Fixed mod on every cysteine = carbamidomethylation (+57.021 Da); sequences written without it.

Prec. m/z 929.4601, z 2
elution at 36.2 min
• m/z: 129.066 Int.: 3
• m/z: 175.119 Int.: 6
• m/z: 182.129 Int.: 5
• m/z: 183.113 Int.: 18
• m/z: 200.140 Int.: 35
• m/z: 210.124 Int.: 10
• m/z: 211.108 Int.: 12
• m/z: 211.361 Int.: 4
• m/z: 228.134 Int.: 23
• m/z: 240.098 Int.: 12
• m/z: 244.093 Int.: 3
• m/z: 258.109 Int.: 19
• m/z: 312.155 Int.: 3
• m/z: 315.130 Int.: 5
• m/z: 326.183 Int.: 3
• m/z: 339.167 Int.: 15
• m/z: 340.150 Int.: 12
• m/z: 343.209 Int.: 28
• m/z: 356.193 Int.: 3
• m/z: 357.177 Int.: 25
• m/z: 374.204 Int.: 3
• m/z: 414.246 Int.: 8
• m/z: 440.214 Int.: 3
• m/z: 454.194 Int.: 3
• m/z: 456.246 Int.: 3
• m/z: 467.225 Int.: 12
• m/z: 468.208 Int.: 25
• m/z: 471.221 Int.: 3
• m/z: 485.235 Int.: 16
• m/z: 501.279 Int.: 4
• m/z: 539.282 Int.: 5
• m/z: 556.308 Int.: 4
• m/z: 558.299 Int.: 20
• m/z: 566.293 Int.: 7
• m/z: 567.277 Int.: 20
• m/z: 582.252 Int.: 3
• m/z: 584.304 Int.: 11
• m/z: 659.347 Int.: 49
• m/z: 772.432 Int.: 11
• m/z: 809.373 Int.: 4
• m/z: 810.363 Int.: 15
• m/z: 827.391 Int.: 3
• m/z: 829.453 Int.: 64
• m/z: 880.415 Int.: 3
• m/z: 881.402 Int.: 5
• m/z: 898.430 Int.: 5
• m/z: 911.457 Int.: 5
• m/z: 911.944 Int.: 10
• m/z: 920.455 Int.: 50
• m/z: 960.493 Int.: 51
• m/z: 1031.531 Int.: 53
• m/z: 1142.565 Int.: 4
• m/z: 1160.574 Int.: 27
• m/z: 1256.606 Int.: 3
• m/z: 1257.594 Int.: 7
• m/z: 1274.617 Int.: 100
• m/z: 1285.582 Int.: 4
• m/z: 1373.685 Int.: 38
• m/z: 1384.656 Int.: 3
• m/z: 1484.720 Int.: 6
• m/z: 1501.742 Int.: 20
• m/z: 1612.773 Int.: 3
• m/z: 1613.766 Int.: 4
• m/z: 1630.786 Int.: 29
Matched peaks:
y1+	175.119
y3+	343.209
y4+	414.246
y5+	501.279
y6+	558.299
y7+	659.347
y8+	772.432
y9+	829.453
y10+	960.493
y11+	1031.531
y12+	1160.574
y13+	1274.617
y14+	1373.685
y15+	1501.742
y16+	1630.786
b2+	228.134
b3+	357.177
b4+	485.235
b5+	584.304
b7+	827.391
b8+	898.430
b16+	1612.773
y3-NH3+	326.183
y12-H2O+	1142.565
y13-H2O+	1256.606
y13-NH3+	1257.594
y15-NH3+	1484.720
y16-NH3+	1613.766
b2-H2O+	210.124
b2-NH3+	211.108
b3-H2O+	339.167
b3-NH3+	340.150
b4-H2O+	467.225
b4-NH3+	468.208
b5-H2O+	566.293
b5-NH3+	567.277
b7-H2O+	809.373
b7-NH3+	810.363
b8-H2O+	880.415
b8-NH3+	881.402
a2+	200.140
a5+	556.308
prec-H2O++	920.455
EQ-H2O internal	240.098
NE internal	244.093
EQ internal	258.109
NEA internal	315.130
VEQV internal	456.246
EQVN internal	471.221
Likeliest peptide: QVEQVNEAMGITGSAPAR
Assignment confidence: 99%
Molecular formula: C76H128N24O28S
Theoretical neutral mass: 1856.9051 Da
Mass error: +0.3 ppm
Explained intensity: 92%
Organism: Synechocystis sp.
Measured neutral mass: 1856.906 Da

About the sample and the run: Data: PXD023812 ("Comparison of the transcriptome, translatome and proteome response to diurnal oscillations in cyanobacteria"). Source organism: Synechocystis sp. PCC 6803 substr. GT-I. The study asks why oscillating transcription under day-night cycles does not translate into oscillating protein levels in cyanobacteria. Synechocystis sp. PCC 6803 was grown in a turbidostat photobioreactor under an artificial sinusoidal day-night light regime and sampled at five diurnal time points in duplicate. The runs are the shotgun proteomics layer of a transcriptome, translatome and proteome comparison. Proteolytic enzyme: trypsin. Acquired on Q Exactive HF with HCD.